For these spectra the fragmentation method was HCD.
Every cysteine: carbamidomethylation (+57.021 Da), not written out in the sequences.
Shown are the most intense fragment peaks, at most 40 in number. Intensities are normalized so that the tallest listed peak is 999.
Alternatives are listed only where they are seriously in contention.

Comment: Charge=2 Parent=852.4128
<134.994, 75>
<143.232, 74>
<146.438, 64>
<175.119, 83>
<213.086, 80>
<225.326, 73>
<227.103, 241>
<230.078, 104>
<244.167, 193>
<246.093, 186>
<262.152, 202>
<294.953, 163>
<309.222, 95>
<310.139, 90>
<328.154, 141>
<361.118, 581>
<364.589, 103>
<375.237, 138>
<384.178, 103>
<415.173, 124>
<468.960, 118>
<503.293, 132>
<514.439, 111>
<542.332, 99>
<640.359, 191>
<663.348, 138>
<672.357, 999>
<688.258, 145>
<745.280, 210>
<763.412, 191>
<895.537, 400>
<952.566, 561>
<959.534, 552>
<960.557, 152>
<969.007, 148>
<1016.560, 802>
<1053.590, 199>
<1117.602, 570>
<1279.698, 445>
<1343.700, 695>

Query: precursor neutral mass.
Multiplying (m/z − 1.00728) by 2 gives a neutral mass of 1702.811 Da.

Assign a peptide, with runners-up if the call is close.
MNDPETGPVM[+15.9949]LQISR (confidence 99%)

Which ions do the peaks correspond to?
- y12 2+, 672.357
- y9, 1016.560
- y12, 1343.700
- b3, 361.118
- y10, 1117.602
- y8, 959.534
- y12-CH4SO, 1279.698
- y8-CH4SO, 895.537
- internal PE, 227.103
- b7, 745.280
- y2, 262.152
- y12-CH4SO 2+, 640.359
- y6, 763.412
- b2, 246.093
- b6, 688.258
- y3, 375.237
- y12-H2O 2+, 663.348
- y4, 503.293
- internal ND, 230.078
- y1, 175.119
- internal DP, 213.086